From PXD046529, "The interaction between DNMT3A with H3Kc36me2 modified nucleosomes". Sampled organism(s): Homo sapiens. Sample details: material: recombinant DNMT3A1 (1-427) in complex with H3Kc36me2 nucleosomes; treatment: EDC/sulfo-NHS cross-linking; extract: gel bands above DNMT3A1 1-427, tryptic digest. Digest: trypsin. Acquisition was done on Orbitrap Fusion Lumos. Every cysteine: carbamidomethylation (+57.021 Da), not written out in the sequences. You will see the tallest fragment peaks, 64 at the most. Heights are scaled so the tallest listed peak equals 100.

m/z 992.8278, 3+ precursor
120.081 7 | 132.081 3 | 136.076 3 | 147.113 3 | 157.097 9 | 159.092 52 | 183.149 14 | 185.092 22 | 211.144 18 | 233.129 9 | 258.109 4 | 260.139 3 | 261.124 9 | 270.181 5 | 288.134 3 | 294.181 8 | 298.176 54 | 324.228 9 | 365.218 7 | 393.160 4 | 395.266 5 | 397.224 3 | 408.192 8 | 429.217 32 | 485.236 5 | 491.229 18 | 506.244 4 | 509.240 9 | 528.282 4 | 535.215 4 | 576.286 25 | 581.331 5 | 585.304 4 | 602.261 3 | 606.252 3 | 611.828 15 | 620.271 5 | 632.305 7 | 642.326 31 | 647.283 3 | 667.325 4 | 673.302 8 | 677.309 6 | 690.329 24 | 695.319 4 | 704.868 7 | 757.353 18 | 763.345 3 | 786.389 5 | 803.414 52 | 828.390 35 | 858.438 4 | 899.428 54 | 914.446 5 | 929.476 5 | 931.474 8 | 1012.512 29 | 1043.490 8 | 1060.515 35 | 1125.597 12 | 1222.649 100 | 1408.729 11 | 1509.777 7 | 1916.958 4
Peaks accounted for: y1 = 147.113, y2 = 294.181, y3 = 365.218, y4 = 528.282, y5 = 585.304, y6 = 642.326, y7 = 757.353, y8 = 828.390, y9 = 899.428, y10 = 1012.512, y11 = 1125.597, y12 = 1222.649, y12²⁺ = 611.828, y13 = 1408.729, y13²⁺ = 704.868, y14 = 1509.777, y17 = 1916.958, b2 = 185.092, b3 = 298.176, b4 = 429.217, b5 = 576.286, b6 = 690.329, b7 = 803.414, b8 = 931.474, b9 = 1060.515, b6-NH3 = 673.302, b7-NH3 = 786.389, b8-NH3 = 914.446, b9-NH3 = 1043.490, a2 = 157.097, a3 = 270.181, int. PL-CO = 183.149, int. PL = 211.144, int. PY-CO = 233.129, int. QE = 258.109, int. TW-CO = 260.139, int. PY = 261.124, int. TW = 288.134, int. PLI = 324.228, int. MFN = 393.160, int. PLIA = 395.266, int. WPL = 397.224, int. PYF = 408.192, int. NLQE = 485.236, int. LMFN = 506.244, int. PYFT = 509.240, int. PLIAAD = 581.331, int. PYFTW = 695.319, imm F = 120.081, imm Y = 136.076, imm W = 159.092
Candidate: [+26.0157]-SALMFNLQEPYFTWPLIAADGGYAFK, probability 0.85; or anything else, probability 0.15
PTMs: an acetaldehyde adduct on the N-terminus; Calculated mass: 2975.4568 Da; Precursor mass error: +1.6 ppm; Share of listed intensity explained: 92%; Backbone bonds with an ion: 22 of 25; From protein: Maltose/maltodextrin-binding periplasmic protein (malE, P0AEX9); Species: Escherichia coli